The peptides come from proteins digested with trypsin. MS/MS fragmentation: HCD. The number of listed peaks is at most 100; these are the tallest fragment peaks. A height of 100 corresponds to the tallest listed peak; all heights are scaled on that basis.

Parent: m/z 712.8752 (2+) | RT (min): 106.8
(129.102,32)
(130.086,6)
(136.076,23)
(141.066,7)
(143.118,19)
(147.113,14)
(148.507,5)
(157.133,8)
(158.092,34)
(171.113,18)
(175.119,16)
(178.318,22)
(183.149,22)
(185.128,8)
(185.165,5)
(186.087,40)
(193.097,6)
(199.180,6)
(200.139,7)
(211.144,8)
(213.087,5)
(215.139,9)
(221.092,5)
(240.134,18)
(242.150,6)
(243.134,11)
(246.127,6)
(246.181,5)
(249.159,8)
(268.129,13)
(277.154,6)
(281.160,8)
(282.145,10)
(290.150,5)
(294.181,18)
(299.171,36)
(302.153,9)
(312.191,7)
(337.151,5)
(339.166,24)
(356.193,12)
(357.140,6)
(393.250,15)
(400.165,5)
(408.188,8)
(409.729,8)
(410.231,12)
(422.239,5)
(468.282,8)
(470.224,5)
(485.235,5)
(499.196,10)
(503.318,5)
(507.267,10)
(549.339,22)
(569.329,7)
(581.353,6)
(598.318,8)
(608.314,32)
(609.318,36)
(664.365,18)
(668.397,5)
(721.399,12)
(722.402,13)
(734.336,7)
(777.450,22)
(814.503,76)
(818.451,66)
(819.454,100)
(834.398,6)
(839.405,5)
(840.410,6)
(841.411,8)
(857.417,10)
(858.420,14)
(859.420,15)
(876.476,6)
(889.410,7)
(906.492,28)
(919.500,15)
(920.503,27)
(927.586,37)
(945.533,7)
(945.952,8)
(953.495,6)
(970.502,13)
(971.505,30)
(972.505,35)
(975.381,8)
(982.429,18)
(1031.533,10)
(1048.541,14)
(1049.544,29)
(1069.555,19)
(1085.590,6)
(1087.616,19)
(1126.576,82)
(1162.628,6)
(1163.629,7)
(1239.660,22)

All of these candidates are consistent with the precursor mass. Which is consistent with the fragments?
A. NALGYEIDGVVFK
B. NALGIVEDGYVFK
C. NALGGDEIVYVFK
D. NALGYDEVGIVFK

Option A. Totals of matched b and y ions: 13 for A, 10 for B, 9 for C and 10 for D.

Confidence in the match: very high
Fragment matches: 129.102 y1-H2O; 130.086 y1-NH3; 136.076 immonium Y; 147.113 y1; 158.092 a2; 186.087 b2; 242.150 internal-ALG; 277.154 y2-NH3; 281.160 b3-H2O; 282.145 b3-NH3; 294.181 y2; 299.171 b3; 339.166 b4-NH3; 356.193 b4; 393.250 y3; 549.339 y5; 664.365 y6; 777.450 y7; 906.492 y8; 1069.555 y9; 1126.576 y10; 1239.660 y11